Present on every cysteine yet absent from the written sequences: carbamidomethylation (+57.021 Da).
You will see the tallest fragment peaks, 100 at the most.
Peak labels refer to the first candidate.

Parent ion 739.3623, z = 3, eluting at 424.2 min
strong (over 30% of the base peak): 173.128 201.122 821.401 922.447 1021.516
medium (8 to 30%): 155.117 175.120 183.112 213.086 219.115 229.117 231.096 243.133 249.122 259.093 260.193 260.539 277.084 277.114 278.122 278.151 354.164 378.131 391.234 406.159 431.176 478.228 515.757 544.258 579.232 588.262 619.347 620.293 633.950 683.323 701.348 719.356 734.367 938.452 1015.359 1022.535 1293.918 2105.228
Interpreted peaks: a2 (173.128) | b2-H2O (183.112) | b2 (201.122) | internal TE-H2O (213.086) | internal VE (229.117) | internal TE (231.096) | internal EL (243.133) | internal TF (249.122) | internal EM[Oxidation] (277.084) | internal FE (277.114) | y2 (278.151) | internal TEM[Oxidation] (378.131) | y3 (391.234) | internal FEE (406.159) | internal SDVE (431.176) | b5-H2O (588.262) | y5 (619.347) | b6-H2O (701.348) | b6 (719.356) | y6 (734.367) | y7 (821.401) | y8 (922.447) | y9 (1021.516)
ID: VTFEELVTEM[Oxidation]VTSDVELMK (prob. 0.99)
Modifications: oxidation on M10
Chemical formula: C96H158N20O35S2
Monoisotopic mass: 2215.0640 Da
Mass error: +0.5 ppm
Matched intensity: 72%
Cleavages seen: 9 of 18
Measured neutral mass: 2215.065 Da
Residues the ladder does not order: V1-T2, F3-L6, V7-M10, V15-E16, M18-K19

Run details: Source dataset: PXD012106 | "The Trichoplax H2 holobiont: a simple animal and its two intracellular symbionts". Source organism: Trichoplax sp. H2. Recorded for this sample: material: whole animals. Digestion of the proteins employed trypsin. Acquisition details: instrument Q Exactive, fragmentation HCD.